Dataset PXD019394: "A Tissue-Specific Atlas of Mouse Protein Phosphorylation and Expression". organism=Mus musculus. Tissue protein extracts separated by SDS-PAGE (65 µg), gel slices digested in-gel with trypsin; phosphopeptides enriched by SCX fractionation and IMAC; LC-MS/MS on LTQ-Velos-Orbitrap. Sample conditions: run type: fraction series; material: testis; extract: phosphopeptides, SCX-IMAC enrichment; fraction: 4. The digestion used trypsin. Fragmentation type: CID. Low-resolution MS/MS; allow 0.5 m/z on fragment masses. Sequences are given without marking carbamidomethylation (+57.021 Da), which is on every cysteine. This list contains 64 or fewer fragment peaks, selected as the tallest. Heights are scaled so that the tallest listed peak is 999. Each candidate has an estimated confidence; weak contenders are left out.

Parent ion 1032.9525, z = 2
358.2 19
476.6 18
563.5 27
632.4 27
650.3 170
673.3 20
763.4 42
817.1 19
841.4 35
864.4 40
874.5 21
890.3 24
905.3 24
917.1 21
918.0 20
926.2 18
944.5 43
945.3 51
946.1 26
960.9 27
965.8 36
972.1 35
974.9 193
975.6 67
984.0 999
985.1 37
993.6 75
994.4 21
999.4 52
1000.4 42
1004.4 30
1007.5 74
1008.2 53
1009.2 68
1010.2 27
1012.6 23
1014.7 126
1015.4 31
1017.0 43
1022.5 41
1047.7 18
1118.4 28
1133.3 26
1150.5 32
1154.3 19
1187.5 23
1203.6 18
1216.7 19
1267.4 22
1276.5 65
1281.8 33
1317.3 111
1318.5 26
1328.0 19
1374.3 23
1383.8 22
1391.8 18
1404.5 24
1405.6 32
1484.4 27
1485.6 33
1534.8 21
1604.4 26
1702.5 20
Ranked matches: {"SPTFEEGS(ph)QGTTISSLSEK": "very likely, 90%", "S(ph)PTFEEGSQGTTISSLSEK": "long shot, 5%"}
PTMs: phosphorylation on S8
Calculated mass: 2063.8936 Da
Precursor error: -1.5 ppm
Intensity explained: 46%
Bonds covered: 6 of 18
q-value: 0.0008
Organism: Mus musculus
Observed mass: 2063.890 Da
Order not fixed by the main ion series: S1-T3, F4-S8, G10-T11, S14-K19
What each peak is, taking the likeliest candidate:
358.2 19 n/a
476.6 18 n/a
563.5 27 n/a
632.4 27 n/a
650.3 170 y6
673.3 20 b6-H2O
763.4 42 y7
817.1 19 n/a
841.4 35 y16-H3PO4²⁺
864.4 40 y8
874.5 21 n/a
890.3 24 y16²⁺
905.3 24 n/a
917.1 21 n/a
918.0 20 n/a
926.2 18 n/a
944.5 43 n/a
945.3 51 b9-H3PO4
946.1 26 b9-H3PO4 iso1
960.9 27 n/a
965.8 36 n/a
972.1 35 n/a
974.9 193 n/a
975.6 67 n/a
984.0 999 precursor-H3PO4²⁺
985.1 37 n/a
993.6 75 n/a
994.4 21 n/a
999.4 52 n/a
1000.4 42 n/a
1004.4 30 n/a
1007.5 74 n/a
1008.2 53 n/a
1009.2 68 n/a
1010.2 27 n/a
1012.6 23 n/a
1014.7 126 n/a
1015.4 31 a9
1017.0 43 n/a
1022.5 41 y10
1047.7 18 n/a
1118.4 28 n/a
1133.3 26 n/a
1150.5 32 y11
1154.3 19 n/a
1187.5 23 n/a
1203.6 18 n/a
1216.7 19 n/a
1267.4 22 n/a
1276.5 65 n/a
1281.8 33 n/a
1317.3 111 n/a
1318.5 26 n/a
1328.0 19 n/a
1374.3 23 n/a
1383.8 22 n/a
1391.8 18 n/a
1404.5 24 b14-H3PO4
1405.6 32 y14-H3PO4
1484.4 27 n/a
1485.6 33 n/a
1534.8 21 y15-H3PO4
1604.4 26 n/a
1702.5 20 n/a